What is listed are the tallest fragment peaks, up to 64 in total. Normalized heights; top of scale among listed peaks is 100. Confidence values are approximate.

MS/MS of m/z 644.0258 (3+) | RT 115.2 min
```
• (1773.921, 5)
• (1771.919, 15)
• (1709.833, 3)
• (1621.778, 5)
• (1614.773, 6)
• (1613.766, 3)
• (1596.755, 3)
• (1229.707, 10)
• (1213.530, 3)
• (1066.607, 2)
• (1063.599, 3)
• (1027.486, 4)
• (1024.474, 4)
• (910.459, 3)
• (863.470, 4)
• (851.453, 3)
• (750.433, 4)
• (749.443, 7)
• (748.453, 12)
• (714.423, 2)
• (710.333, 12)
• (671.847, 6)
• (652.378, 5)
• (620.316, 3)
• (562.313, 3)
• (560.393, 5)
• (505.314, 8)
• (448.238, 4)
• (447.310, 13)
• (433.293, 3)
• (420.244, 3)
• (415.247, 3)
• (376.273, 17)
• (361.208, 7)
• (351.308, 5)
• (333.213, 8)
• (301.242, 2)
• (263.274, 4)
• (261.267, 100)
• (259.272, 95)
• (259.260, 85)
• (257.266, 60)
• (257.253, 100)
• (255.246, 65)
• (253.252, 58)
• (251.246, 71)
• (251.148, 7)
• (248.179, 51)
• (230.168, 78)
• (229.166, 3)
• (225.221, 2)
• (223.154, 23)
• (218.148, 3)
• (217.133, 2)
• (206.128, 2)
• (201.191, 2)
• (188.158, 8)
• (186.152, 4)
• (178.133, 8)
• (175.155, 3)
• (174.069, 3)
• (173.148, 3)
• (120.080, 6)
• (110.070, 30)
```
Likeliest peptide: [TMT6plex]-MSFDK[TMT6plex]DGMIAK[TMT6plex]
ID confidence: very likely
Modifications: a TMT 6/10/11-plex tag on the N-terminus, a TMT 6/10/11-plex tag on K5 and a TMT 6/10/11-plex tag on K11 | Chemical formula: C77[13C]12H147N16[15N]3O23S2 | Theoretical neutral mass: 1929.0672 Da | Precursor error: -6.0 ppm | Share of listed intensity explained: 15% | Bonds covered: 8 of 10 | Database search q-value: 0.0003 | Protein match: Transaldolase (MGAL_10B014335, A0A8B6FQW6) | Protein positions: 110-120 | Order not fixed by the main ion series: F3-D4, K5-D6
Peaks accounted for:
ion	m/z
immonium F	120.080
tag ion	230.168
a1	333.213
b1	361.208
y1	376.273
a2	420.244
y2	447.310
b2	448.238
y3	560.393
b7(2+)	620.316
b4	710.333
y5	748.453

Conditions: The sample comes from Mytilus galloprovincialis. Digestion was done with trypsin. MS instrument: LTQ Orbitrap Elite.